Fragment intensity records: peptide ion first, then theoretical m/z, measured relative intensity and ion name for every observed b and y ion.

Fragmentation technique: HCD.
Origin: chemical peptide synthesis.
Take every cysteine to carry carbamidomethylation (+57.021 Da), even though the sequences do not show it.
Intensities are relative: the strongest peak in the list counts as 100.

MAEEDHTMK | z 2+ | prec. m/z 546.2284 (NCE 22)
#1 m/z 147.113, rel 12, annotation y1
#2 m/z 203.085, rel 56, annotation b2
#3 m/z 278.153, rel 10, annotation y2
#4 m/z 332.127, rel 17, annotation b3
#5 m/z 379.201, rel 10, annotation y3
#6 m/z 445.190, rel 38, annotation y7++
#7 m/z 461.170, rel 5, annotation b4
#8 m/z 480.708, rel 61, annotation y8++
#9 m/z 516.260, rel 12, annotation y4
#10 m/z 576.197, rel 7, annotation b5
#11 m/z 631.287, rel 18, annotation y5
#12 m/z 713.256, rel 8, annotation b6
#13 m/z 760.329, rel 36, annotation y6
#14 m/z 814.304, rel 7, annotation b7
#15 m/z 889.372, rel 100, annotation y7
#16 m/z 945.344, rel 11, annotation b8
#17 m/z 960.409, rel 69, annotation y8

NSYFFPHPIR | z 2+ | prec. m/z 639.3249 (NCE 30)
#1 m/z 175.119, rel 10, annotation y1
#2 m/z 202.082, rel 21, annotation b2
#3 m/z 310.187, rel 7, annotation y5++
#4 m/z 365.146, rel 42, annotation b3
#5 m/z 383.722, rel 7, annotation y6++
#6 m/z 385.256, rel 24, annotation y3
#7 m/z 457.256, rel 5, annotation y7++
#8 m/z 512.214, rel 10, annotation b4
#9 m/z 522.315, rel 8, annotation y4
#10 m/z 538.787, rel 9, annotation y8++
#11 m/z 582.303, rel 7, annotation y9++
#12 m/z 619.367, rel 100, annotation y5
#13 m/z 766.436, rel 52, annotation y6
#14 m/z 893.394, rel 2, annotation b7
#15 m/z 913.504, rel 54, annotation y7
#16 m/z 1076.568, rel 23, annotation y8

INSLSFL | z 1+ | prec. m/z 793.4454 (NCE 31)
#1 m/z 132.102, rel 12, annotation y1
#2 m/z 228.134, rel 30, annotation b2
#3 m/z 279.170, rel 20, annotation y2
#4 m/z 315.166, rel 100, annotation b3
#5 m/z 428.250, rel 17, annotation b4
#6 m/z 515.282, rel 15, annotation b5
#7 m/z 662.351, rel 15, annotation b6
#8 m/z 680.361, rel 14, annotation y6

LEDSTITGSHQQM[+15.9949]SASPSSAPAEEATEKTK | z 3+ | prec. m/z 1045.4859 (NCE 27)
#1 m/z 243.134, rel 17, annotation b2
#2 m/z 248.160, rel 3, annotation y2
#3 m/z 358.161, rel 14, annotation b3
#4 m/z 376.255, rel 6, annotation y3
#5 m/z 445.193, rel 4, annotation b4
#6 m/z 505.298, rel 3, annotation y4
#7 m/z 546.241, rel 5, annotation b5
#8 m/z 552.283, rel 30, annotation y10++
#9 m/z 606.346, rel 4, annotation y5
#10 m/z 631.317, rel 4, annotation y12++
#11 m/z 649.305, rel 3, annotation b12++
#12 m/z 659.325, rel 5, annotation b6
#13 m/z 674.833, rel 4, annotation y13++
#14 m/z 677.383, rel 7, annotation y6
#15 m/z 723.360, rel 53, annotation y14++
#16 m/z 760.372, rel 5, annotation b7
#17 m/z 766.876, rel 22, annotation y15++
#18 m/z 801.857, rel 5, annotation b15++
#19 m/z 806.425, rel 8, annotation y7
#20 m/z 845.373, rel 11, annotation b16++
#21 m/z 919.428, rel 3, annotation y18++
#22 m/z 935.468, rel 8, annotation y8
#23 m/z 1006.505, rel 7, annotation y9
#24 m/z 1016.450, rel 4, annotation b20++
#25 m/z 1041.485, rel 3, annotation b10
#26 m/z 1103.558, rel 100, annotation y10
#27 m/z 1169.543, rel 5, annotation b11
#28 m/z 1174.595, rel 16, annotation y11
#29 m/z 1238.566, rel 27, annotation y24++
#30 m/z 1261.627, rel 9, annotation y12
#31 m/z 1295.109, rel 8, annotation y25++
#32 m/z 1297.602, rel 6, annotation b12
#33 m/z 1345.632, rel 4, annotation y26++
#34 m/z 1348.659, rel 9, annotation y13
#35 m/z 1389.148, rel 4, annotation y27++
#36 m/z 1445.712, rel 49, annotation y14
#37 m/z 1532.744, rel 17, annotation y15
#38 m/z 1602.706, rel 10, annotation b15
#39 m/z 1689.738, rel 16, annotation b16

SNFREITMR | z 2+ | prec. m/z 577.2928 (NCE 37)
#1 m/z 175.119, rel 100, annotation y1
#2 m/z 202.082, rel 39, annotation b2
#3 m/z 407.207, rel 19, annotation y3
#4 m/z 476.755, rel 17, annotation y7++
#5 m/z 520.291, rel 39, annotation y4
#6 m/z 634.294, rel 16, annotation b5
#7 m/z 649.334, rel 44, annotation y5
#8 m/z 747.378, rel 17, annotation b6
#9 m/z 848.426, rel 32, annotation b7
#10 m/z 979.467, rel 23, annotation b8

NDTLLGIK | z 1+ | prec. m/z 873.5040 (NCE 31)
#1 m/z 147.113, rel 70, annotation y1
#2 m/z 230.077, rel 36, annotation b2
#3 m/z 260.197, rel 49, annotation y2
#4 m/z 317.218, rel 100, annotation y3
#5 m/z 331.125, rel 46, annotation b3
#6 m/z 430.302, rel 84, annotation y4
#7 m/z 444.209, rel 32, annotation b4
#8 m/z 557.293, rel 44, annotation b5
#9 m/z 644.434, rel 40, annotation y6